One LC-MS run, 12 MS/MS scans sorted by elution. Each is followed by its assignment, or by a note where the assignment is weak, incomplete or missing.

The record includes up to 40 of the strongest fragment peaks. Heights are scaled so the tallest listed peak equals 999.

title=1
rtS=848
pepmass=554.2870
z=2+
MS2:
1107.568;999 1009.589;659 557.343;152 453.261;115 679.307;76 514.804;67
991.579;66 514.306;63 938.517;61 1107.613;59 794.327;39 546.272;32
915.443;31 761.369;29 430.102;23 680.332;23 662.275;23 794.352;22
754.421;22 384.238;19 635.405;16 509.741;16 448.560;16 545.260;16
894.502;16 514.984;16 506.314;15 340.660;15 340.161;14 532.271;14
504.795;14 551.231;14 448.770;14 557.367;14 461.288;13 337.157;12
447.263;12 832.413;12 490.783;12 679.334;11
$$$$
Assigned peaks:
- y5, 557.343
- b3, 384.238
- b4, 551.231
- b6, 761.369
- b7, 832.413
- y7-H3PO4, 754.421
- b4-H3PO4, 453.261
- b8-H2O, 915.443
- prec, 1107.568
Top hit: VRQS[+79.9663]PLATR, probable, 90%
Explained intensity: 49%
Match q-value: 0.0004
Organism: Homo sapiens
Neutral mass: 1106.559 Da

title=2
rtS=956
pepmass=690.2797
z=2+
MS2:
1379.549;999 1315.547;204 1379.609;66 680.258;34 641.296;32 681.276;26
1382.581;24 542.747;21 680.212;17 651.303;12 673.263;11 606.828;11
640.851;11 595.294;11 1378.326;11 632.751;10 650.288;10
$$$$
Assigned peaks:
- y4, 680.212
- prec-H3PO4(2+), 641.296
- prec-H2O(2+), 681.276
- prec, 1379.549
Top hit: ISRPMDM[+15.9949]Y[+79.9663]DR, uncertain, 55%; else none of these, uncertain, 45%
Neutral mass: 1378.545 Da

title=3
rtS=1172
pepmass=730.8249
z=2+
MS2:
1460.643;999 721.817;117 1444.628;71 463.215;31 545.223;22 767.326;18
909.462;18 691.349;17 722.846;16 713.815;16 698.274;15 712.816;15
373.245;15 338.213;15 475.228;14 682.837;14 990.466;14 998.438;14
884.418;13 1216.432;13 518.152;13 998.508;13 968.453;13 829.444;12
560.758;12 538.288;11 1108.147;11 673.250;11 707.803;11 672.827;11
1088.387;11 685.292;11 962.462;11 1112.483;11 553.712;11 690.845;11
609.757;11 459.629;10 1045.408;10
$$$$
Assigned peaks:
- y4, 463.215
- y9(2+), 609.757
- b7, 998.438
- b8, 1112.483
- y8-NH3, 1088.387
- b3-H2O, 338.213
- prec-H2O(2+), 721.817
- prec, 1460.643
Top hit: ELLQY[+79.9663]RDNSDK, probable, 90%
Explained intensity: 72%
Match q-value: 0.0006
Organism: Homo sapiens
Neutral mass: 1459.635 Da

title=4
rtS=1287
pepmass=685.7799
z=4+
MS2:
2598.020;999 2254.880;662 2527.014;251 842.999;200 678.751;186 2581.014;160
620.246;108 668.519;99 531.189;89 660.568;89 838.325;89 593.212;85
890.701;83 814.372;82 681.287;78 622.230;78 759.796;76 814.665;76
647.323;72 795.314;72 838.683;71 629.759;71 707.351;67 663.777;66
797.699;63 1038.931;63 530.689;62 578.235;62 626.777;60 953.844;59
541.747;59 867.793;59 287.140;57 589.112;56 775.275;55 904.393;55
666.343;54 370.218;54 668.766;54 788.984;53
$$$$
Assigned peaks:
- y10(2+), 678.751
- y17, 2254.880
- y20, 2527.014
- y20(3+), 842.999
- y21, 2598.020
- y21-NH3, 2581.014
- prec-H2O(4+), 681.287
Top hit: AAASGQPRPEMQC[+57.0215]PAEHEEDMY[+79.9663]R, uncertain, 60%; else none of these, uncertain, 40%
Neutral mass: 2739.090 Da

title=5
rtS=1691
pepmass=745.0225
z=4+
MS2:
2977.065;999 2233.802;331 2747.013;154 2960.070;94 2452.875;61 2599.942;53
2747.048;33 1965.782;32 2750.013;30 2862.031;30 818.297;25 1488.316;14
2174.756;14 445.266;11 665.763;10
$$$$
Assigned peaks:
- y3, 445.266
- y14, 1965.782
- y17, 2452.875
- y17(3+), 818.297
- y18, 2599.942
- y19, 2747.013
- y20, 2862.031
- b16, 2174.756
- prec, 2977.065
Top hit: DDFFY[+79.9663]EDRNHDDWSHDY[+79.9663]DNRR, favoured, 80%; else none of these, outside chance, 20%
Neutral mass: 2976.061 Da

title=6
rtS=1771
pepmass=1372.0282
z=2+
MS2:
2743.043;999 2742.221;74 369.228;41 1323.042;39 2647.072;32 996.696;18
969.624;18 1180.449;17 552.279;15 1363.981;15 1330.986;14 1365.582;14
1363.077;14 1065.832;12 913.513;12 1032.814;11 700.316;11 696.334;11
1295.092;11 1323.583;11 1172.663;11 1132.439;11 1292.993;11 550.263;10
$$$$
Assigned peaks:
- y3, 369.228
- y6, 700.316
- b7-H3PO4, 696.334
- b10-NH3, 1132.439
- prec-H3PO4(2+), 1323.042
- prec, 2743.043
Top hit: AGEQQLS[+79.9663]EPEDMEM[+15.9949]EAGDTDDPPR, outside chance, 30%; else AGEQQLS[+79.9663]EPEDM[+15.9949]EMEAGDTDDPPR, outside chance, 20%; else AGEQQLSEPEDM[+15.9949]EMEAGDT[+79.9663]DDPPR, outside chance, 10%; else none of these, uncertain, 40%
Neutral mass: 2742.042 Da

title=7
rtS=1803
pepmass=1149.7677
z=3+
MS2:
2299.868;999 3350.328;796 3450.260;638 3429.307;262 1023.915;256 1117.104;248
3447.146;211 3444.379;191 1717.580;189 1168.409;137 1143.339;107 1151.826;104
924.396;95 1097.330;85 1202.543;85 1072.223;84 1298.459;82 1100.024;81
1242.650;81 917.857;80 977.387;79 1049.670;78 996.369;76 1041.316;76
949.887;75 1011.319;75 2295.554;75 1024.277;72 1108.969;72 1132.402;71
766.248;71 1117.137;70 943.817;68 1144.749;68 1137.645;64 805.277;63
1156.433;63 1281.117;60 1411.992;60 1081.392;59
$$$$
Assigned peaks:
- y8, 1143.339
- y12(2+), 766.248
- y13, 1717.580
- y9-H3PO4, 1132.402
- y16-H3PO4(2+), 996.369
- prec-H3PO4(3+), 1117.104
Top hit: TPDLSNQNSSDQANEEWETASES[+79.9663]S[+79.9663]DFNER, uncertain, 45%; else TPDLSNQNSSDQANEEWETAS[+79.9663]ESS[+79.9663]DFNER, outside chance, 5%; else none of these, uncertain, 50%
Neutral mass: 3446.281 Da

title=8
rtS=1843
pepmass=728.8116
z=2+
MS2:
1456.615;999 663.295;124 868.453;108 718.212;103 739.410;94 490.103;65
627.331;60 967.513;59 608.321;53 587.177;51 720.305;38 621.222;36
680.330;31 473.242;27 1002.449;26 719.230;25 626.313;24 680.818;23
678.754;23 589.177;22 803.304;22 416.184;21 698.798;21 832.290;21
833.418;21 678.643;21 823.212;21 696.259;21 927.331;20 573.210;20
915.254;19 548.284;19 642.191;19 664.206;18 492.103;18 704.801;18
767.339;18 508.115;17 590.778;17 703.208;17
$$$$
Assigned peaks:
- y6, 739.410
- y7, 868.453
- y8, 967.513
- y10(2+), 663.295
- b3, 490.103
- b4, 589.177
- b5, 718.212
- y5-H2O, 608.321
- b7-H2O, 927.331
- prec-NH3(2+), 720.305
- prec, 1456.615
- int. DY[+79.9663]VE, 587.177
Top hit: MDY[+79.9663]VEINIDHK, probable, 90%
Explained intensity: 73%
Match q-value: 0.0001
Organism: Homo sapiens
Neutral mass: 1455.609 Da

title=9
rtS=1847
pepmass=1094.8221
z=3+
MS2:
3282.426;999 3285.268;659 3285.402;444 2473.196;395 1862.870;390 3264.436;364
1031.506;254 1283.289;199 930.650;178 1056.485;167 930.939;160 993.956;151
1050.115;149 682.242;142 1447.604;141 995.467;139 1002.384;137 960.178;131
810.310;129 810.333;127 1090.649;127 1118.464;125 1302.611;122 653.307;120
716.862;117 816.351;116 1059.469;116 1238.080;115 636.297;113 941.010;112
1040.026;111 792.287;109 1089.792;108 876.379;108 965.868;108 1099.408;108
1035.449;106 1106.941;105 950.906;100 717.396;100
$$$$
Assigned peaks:
- y9, 1031.506
- y18(2+), 930.939
- y26, 2473.196
- b6, 682.242
- b7, 810.310
- b7-H2O, 792.287
Top hit: NTS[+79.9663]PTTQPTASGAGAPVMTGAGESTNPENSELK, uncertain, 45%; else NT[+79.9663]SPTTQPTASGAGAPVMTGAGESTNPENSELK, outside chance, 5%; else NTSPT[+79.9663]TQPTASGAGAPVMTGAGESTNPENSELK, outside chance, 5%; else none of these, uncertain, 45%
Neutral mass: 3281.444 Da

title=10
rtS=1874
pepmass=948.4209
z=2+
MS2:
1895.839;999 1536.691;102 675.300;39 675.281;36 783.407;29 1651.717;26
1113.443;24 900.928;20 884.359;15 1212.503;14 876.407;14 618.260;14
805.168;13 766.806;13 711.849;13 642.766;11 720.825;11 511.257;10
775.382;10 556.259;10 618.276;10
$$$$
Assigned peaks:
- y9, 1113.443
- y10, 1212.503
- y13, 1536.691
- y14, 1651.717
- b7, 783.407
- prec, 1895.839
Top hit: IMDPNIVGSEHY[+79.9663]DVAR, favoured, 65%; else IMDPNIVGS[+79.9663]EHYDVAR, outside chance, 25%
Organism: Homo sapiens
Neutral mass: 1894.827 Da

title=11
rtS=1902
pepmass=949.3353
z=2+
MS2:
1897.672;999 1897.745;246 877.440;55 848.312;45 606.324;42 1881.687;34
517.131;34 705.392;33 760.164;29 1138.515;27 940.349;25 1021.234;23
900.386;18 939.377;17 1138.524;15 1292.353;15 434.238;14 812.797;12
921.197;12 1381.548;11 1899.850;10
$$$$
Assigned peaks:
- y3, 434.238
- y5, 606.324
- y6, 705.392
- y8, 877.440
- y10, 1138.524
- y11, 1381.548
- y12(2+), 812.797
- y13(2+), 848.312
- b4, 517.131
- b5, 760.164
- b7, 1021.234
- b10, 1292.353
- prec, 1897.672
Top hit: SDAY[+79.9663]Y[+79.9663]C[+57.0215]TGDVTAWTK, probable, 90%
Explained intensity: 77%
Organism: Homo sapiens
Neutral mass: 1896.656 Da

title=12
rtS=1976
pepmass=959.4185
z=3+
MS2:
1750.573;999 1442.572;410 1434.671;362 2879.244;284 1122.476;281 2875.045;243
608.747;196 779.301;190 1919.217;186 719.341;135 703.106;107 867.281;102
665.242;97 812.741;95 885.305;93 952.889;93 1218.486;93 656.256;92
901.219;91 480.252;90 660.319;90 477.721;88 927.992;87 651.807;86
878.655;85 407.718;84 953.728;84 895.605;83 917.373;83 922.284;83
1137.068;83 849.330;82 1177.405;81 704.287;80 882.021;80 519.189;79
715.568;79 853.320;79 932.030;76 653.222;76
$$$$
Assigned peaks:
- y3, 519.189
- y9(2+), 608.747
- y11, 1442.572
- y12(2+), 779.301
- b4, 480.252
- b11(2+), 660.319
- b12, 1434.671
- b11-NH3(2+), 651.807
- prec-NH3(3+), 953.728
Top hit: RPPEPTTPWQEDPEPEDENLY[+79.9663]EK, uncertain, 60%; else none of these, uncertain, 40%
Neutral mass: 2875.234 Da

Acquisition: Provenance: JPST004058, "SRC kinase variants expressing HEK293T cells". The sample under study is from Homo sapiens. Experimental condition: strain: HEK293T; material: cell lysate; extract: TiO2 phosphopeptide enrichment. Proteins were subjected to digestion with trypsin.